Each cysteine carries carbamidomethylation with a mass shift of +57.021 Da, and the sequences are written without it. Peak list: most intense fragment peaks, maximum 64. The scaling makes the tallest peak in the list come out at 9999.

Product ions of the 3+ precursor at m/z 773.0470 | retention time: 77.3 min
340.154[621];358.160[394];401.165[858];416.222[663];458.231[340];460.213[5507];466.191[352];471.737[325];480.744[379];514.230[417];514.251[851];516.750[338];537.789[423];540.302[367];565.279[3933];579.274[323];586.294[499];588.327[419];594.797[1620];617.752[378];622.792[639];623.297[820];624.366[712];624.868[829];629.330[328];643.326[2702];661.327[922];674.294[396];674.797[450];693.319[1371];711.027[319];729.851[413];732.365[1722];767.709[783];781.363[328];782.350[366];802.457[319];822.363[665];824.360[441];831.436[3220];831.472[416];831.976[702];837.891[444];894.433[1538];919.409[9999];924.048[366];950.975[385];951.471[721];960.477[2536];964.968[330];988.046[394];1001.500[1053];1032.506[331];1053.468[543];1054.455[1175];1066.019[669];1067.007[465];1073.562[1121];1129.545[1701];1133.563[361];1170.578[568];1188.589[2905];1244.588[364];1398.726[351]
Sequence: FRELDAVELDPLPENICMR, high, 99%
Molecular formula: C100H161N27O32S2; Calculated mass: 2316.1242 Da; Precursor mass error: -2.2 ppm; Order not fixed by the main ion series: F1-D5, C17-R19
Marked peaks:
358.160 internal ELD
416.222 b7++
460.213 y7++
466.191 y3
471.737 b8-H2O++
480.744 b8++
516.750 y8++
565.279 y9++
579.274 y4
586.294 b10-NH3++
594.797 b10++
622.792 y10++
623.297 y10++ iso1
643.326 b11++
661.327 b5
693.319 y5
732.365 b6
822.363 y6
831.436 b7
919.409 y7
960.477 b8
1032.506 y8
1073.562 b9
1129.545 y9
1170.578 b10-H2O
1188.589 b10
1244.588 y10
1398.726 b12

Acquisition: The sample is from Adineta vaga. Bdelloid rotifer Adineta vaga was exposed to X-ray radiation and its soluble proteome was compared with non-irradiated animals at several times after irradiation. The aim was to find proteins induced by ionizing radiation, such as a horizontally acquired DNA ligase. Conditions of this sample: material: whole animal soluble protein extract. Cleavage enzyme: trypsin. Data acquired on timsTOF Pro.